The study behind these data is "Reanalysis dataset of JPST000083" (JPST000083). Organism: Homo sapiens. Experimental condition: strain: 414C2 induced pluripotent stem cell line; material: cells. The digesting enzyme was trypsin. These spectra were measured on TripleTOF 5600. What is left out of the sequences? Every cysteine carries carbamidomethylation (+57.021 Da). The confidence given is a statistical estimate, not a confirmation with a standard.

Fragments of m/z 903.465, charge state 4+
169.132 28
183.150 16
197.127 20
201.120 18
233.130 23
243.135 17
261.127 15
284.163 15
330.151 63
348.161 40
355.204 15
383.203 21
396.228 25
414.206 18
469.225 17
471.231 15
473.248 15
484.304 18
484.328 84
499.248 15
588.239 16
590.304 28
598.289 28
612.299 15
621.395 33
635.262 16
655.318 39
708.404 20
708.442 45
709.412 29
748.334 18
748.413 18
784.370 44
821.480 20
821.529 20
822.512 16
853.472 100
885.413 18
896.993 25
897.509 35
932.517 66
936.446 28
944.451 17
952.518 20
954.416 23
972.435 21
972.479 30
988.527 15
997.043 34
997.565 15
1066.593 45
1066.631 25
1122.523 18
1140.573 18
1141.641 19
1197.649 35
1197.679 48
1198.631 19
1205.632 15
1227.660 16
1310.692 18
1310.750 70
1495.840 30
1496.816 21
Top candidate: SVPVSAGGEGETSPYSLEASPLGQLMNMLSHPVIR
Probability correct: 90%
Formula: C156H252N42O52S2 | Theoretical neutral mass: 3609.7807 Da | Share of listed intensity explained: 38% | Source protein: E3 ubiquitin-protein ligase HUWE1 (HUWE1, Q7Z6Z7) | Precursor neutral mass: 3609.831 Da | Order not fixed by the main ion series: S1-P3, V4-E9, G10-L17, P21-L22, G23-Q24, N27-L29, P32-R35
Explained peaks: 484.328: y4 | 621.395: y5 | 708.404: y6 | 1066.593: y9 | 1197.649: y10 | 1310.692: y11 | 748.413: y13++ | 853.472: y15++ | 896.993: y16++ | 932.517: y17++ | 997.043: y18++ | 284.163: b3 | 784.370: b9 | 590.304: y10-H2O++ | 988.527: y18-NH3++ | 348.161: SPY internal | 396.228: PLGQ internal | 469.225: MLSH internal